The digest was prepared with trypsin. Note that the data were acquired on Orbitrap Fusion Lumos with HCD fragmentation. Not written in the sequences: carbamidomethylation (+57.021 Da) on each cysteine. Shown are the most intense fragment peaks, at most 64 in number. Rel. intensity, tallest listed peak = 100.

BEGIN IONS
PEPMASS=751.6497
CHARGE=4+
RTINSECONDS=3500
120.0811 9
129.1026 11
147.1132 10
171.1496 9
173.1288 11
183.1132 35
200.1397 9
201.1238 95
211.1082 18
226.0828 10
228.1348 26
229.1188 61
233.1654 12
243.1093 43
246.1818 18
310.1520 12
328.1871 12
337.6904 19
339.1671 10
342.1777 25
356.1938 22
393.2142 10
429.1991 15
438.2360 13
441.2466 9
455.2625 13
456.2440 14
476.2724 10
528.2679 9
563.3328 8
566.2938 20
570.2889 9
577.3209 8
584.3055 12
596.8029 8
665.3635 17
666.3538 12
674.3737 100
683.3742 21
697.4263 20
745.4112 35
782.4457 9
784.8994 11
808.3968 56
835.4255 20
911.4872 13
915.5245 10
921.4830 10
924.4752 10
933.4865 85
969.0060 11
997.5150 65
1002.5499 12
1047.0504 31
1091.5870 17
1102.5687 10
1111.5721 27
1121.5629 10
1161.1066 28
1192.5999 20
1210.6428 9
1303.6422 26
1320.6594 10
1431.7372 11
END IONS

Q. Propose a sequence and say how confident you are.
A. EVINQVVEVGAPVTHKGDESGLAPTTEVK
Estimated confidence: secure
Runners-up: none found

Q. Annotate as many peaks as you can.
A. y6 at 674.3737; a2 at 201.1238; y18++ at 933.4865; y20++ at 997.5150; b2 at 229.1188; NQ internal at 243.1093; y7 at 745.4112; y21++ at 1047.0504; y23++ at 1161.1066; y22++ at 1111.5721; IN internal at 228.1348; y13 at 1303.6422; NQV internal at 342.1777; INQ internal at 356.1938; b6 at 683.3742; y16++ at 835.4255; y6++ at 337.6904; b2-H2O at 211.1082; y2 at 246.1818; b6-H2O at 665.3635; PTTE internal at 429.1991; b4 at 456.2440; b8 at 911.4872; VINQ internal at 455.2625; b4-H2O at 438.2360; b5 at 584.3055; y10 at 1002.5499; VVE internal at 328.1871; b6-NH3 at 666.3538; y15++ at 784.8994; y19++ at 969.0060; y1-H2O at 129.1026; y14 at 1431.7372; y22-H2O++ at 1102.5687; y9 at 915.5245; y18-H2O++ at 924.4752; y4 at 476.2724; y1 at 147.1132; IN-CO internal at 200.1397; NQVV internal at 441.2466; PTTEV internal at 528.2679; b7 at 782.4457; y24++ at 1210.6428; PVTHK internal at 563.3328; y5 at 577.3209

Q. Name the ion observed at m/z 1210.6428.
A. At m/z 1210.6428 the ion is y24++, which denotes the last 24 residues (VVEVGAPVTHKGDESGLAPTTEVK), charge 2+.

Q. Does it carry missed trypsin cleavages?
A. Yes: after K16 (1 in all).

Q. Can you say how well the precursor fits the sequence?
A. The calculated value is m/z 751.6463, and the resulting error is +4.5 ppm.

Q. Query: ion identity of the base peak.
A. m/z 674.3737 is y6: the last 6 residues (PTTEVK), charge 1+.